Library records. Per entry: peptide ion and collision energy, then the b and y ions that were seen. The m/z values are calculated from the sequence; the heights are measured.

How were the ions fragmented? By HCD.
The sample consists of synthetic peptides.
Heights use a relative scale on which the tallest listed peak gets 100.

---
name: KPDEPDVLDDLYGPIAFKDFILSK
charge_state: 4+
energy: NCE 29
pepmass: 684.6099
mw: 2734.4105
masses: [147.113, 226.155, 234.145, 341.182, 341.656, 347.229, 391.190, 426.920, 447.732, 460.313, 470.225, 499.289, 500.282, 505.245, 534.808, 537.976, 562.759, 567.277, 591.350, 607.381, 619.301, 639.876, 652.356, 668.387, 682.304, 685.378, 700.833, 722.408, 749.919, 781.373, 806.461, 850.503, 863.974, 894.457, 921.488, 978.030, 997.572, 1009.484, 1027.564, 1068.609, 1124.511, 1181.693, 1237.595, 1278.746, 1335.767, 1498.830]
heights: [4, 2, 15, 1, 3, 9, 4, 1, 5, 1, 9, 1, 1, 5, 3, 1, 11, 1, 1, 5, 3, 21, 1, 68, 32, 9, 1, 4, 100, 83, 16, 4, 21, 8, 35, 5, 6, 3, 1, 7, 20, 1, 4, 2, 4, 1]
assignment: ["y1", "b2", "y2", "b3", "b6++", "y3", "b7++", "y11+++", "b8++", "y4", "b4", "y8++", "y13+++", "b9++", "y9++", "y14+++", "b10++", "b5", "y10++", "y5", "b11++", "y11++", "y17+++", "y12++", "b6", "y18+++", "b12++", "y6", "y13++", "b7", "y14++", "y7", "y15++", "b8", "y16++", "y17++", "y8", "b9", "y18++", "y9", "b10", "y10", "b11", "y11", "y12", "y13"]

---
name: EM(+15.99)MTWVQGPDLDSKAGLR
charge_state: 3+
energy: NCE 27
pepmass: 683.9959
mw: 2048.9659
masses: [175.119, 277.085, 316.198, 345.224, 408.126, 416.262, 430.253, 509.173, 536.293, 544.357, 564.804, 628.833, 631.389, 678.367, 695.253, 746.416, 771.407, 821.931, 859.500, 887.451, 974.527, 1071.579, 1128.601, 1256.659, 1355.728]
heights: [12, 19, 5, 2, 8, 6, 8, 4, 15, 2, 100, 45, 9, 98, 4, 11, 68, 40, 5, 45, 3, 13, 26, 7, 3]
assignment: ["y1", "b2", "y6++", "y3", "b3", "y4", "y8++", "b4", "y10++", "y5", "y11++", "y12++", "y6", "y13++", "b5", "y7", "y14++", "y15++", "y8", "y16++", "y9", "y10", "y11", "y12", "y13"]

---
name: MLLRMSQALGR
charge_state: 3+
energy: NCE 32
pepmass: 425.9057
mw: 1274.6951
masses: [175.119, 232.140, 245.132, 345.224, 416.262, 459.751, 514.317, 516.293, 572.835, 631.352, 732.390, 762.393]
heights: [25, 10, 4, 11, 16, 9, 3, 100, 83, 11, 3, 13]
assignment: ["y1", "y2", "b2", "y3", "y4", "y8++", "b4", "y9++", "y10++", "y6", "b6", "y7"]

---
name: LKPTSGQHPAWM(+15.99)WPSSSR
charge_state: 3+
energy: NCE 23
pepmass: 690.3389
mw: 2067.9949
masses: [175.119, 242.186, 425.233, 436.215, 509.277, 533.268, 610.779, 675.835, 679.309, 719.347, 743.338, 768.874, 771.849, 815.365, 849.458, 865.889, 866.383, 914.415, 1052.462, 1220.552]
heights: [1, 25, 1, 1, 1, 3, 4, 1, 1, 2, 1, 1, 1, 3, 3, 2, 3, 100, 1, 2]
assignment: ["y1", "b2", "b8++", "y4", "b10++", "y5", "y10++", "b12++", "y11++", "y6", "y12++", "b13++", "y13++", "y14++", "b8", "y15++", "y7", "y16++", "y8", "y10"]

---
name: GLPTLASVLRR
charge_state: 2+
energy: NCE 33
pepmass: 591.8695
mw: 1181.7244
masses: [171.113, 175.119, 268.166, 331.220, 369.213, 407.767, 444.304, 458.290, 482.297, 506.817, 543.373, 553.334, 563.359, 630.405, 701.442, 739.435, 814.526, 915.573, 1008.620, 1012.626]
heights: [5, 17, 1, 1, 2, 2, 2, 1, 1, 100, 2, 1, 2, 6, 8, 1, 3, 4, 9, 4]
assignment: ["b2", "y1", "b3", "y2", "b4", "y7++", "y3", "y8++", "b5", "y9++", "y4", "b6", "y10++", "y5", "y6", "b8", "y7", "y8", "b10", "y9"]